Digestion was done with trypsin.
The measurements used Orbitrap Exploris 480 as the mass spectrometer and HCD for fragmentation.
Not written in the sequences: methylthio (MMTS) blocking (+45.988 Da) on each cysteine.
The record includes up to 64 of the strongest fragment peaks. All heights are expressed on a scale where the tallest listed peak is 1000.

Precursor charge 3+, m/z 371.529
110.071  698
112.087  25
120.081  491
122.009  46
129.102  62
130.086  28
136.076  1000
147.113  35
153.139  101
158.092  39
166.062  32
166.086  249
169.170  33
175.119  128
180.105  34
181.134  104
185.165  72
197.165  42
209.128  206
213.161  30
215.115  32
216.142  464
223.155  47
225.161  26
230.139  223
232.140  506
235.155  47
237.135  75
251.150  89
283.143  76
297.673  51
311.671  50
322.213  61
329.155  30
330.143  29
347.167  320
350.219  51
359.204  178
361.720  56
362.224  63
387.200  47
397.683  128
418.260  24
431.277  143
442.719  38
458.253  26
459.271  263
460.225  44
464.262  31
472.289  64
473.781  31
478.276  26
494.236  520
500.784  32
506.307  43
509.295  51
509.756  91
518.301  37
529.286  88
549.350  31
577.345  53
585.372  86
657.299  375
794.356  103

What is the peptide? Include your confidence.
CQLHLLPSR
How sure: 99%
Also possible: -

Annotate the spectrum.
110.071 imm. H
112.087 imm. R-NH3
122.009 a1
158.092 y1-NH3
175.119 y1
180.105 y3^2
359.204 y3
361.720 y6^2
418.260 y7^2
472.289 y4
473.781 y8-NH3^2
585.372 y5